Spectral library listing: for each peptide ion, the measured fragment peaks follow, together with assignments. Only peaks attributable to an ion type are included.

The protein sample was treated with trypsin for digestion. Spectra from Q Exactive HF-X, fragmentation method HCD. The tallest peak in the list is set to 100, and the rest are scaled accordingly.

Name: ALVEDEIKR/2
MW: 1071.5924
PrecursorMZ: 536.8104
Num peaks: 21
102.0570 7 Imm-E
157.1357 100 a2
175.1217 27 y1
185.1311 83 b2
185.1673 11 internal LV-CO
201.1261 13 internal VE-CO
213.1627 6 internal LV
229.1213 13 internal VE
284.2001 12 b3
303.2170 7 y2
330.6910 5 y5²⁺
386.2088 7 y6-H2O²⁺
395.2155 11 y6²⁺
416.3022 8 y3
444.7489 58 y7²⁺
501.2922 18 y8²⁺
545.3486 17 y4
660.3761 43 y5
771.4091 9 y6-H2O
789.4206 89 y6
888.4904 91 y7
Posterior probability: 99%

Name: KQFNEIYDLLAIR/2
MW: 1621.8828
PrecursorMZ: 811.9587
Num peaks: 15
120.0824 40 Imm-F
136.0776 78 Imm-Y
175.1212 39 y1
239.1532 41 b2-H2O
240.1366 45 b2-NH3
359.2455 20 y3
585.4149 53 y5
738.9054 28 y12-H2O²⁺
803.4419 47 precursor-NH3²⁺
863.5091 64 y7
976.5945 43 y8
1105.6451 30 y9
1219.6802 40 y10
1366.7563 100 y11
1494.8149 23 y12
Posterior probability: 99%

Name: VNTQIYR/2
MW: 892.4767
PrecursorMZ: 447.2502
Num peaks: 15
136.0777 26 Imm-Y
175.1214 81 y1
186.1262 15 a2
197.0951 22 b2-NH3
214.1214 37 b2
297.1595 15 b3-H2O
338.1859 29 y2
388.7124 25 y6-H2O²⁺
389.2071 15 y6-NH3²⁺
451.2732 39 y3
579.3339 31 y4
680.3827 100 y5
776.4179 13 y6-H2O
777.4012 21 y6-NH3
794.4267 56 y6
Posterior probability: 99%

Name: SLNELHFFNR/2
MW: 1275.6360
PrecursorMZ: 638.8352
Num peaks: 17
110.0729 5 Imm-H
120.0825 23 Imm-F
173.1308 75 a2
175.1211 20 y1
183.1154 15 b2-H2O
201.1261 100 b2
315.1703 7 b3
360.6854 6 y5²⁺
436.2363 6 y3
444.2142 8 b4
481.7561 6 y7²⁺
538.7759 8 y8²⁺
583.3055 18 y4
629.8307 5 precursor-H2O²⁺
630.3214 5 precursor-NH3²⁺
720.3675 29 y5
833.4485 12 y6
Posterior probability: 99%

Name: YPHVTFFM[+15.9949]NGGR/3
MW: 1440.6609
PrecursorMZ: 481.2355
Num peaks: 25
104.0546 7 Imm-M
110.0729 18 Imm-H
120.0826 100 Imm-F
136.0775 71 Imm-Y
175.1212 14 y1
201.1259 6 internal VT
209.1426 7 internal HV-CO
235.1210 18 internal PH
237.1384 12 internal HV
249.1263 6 b4²⁺
261.1271 5 b2
289.1652 20 y3
364.1848 6 b6-H2O²⁺
373.1937 11 b6²⁺
386.1821 12 y4-NH3
403.2101 54 y4
486.2482 21 y5-CH4SO
533.2189 5 y5-NH3
550.2488 21 y5
598.3041 6 b5
633.3173 8 y6-CH4SO
697.3155 6 y6
727.3660 6 b6-H2O
745.3768 14 b6
892.4428 8 b7
Posterior probability: 99%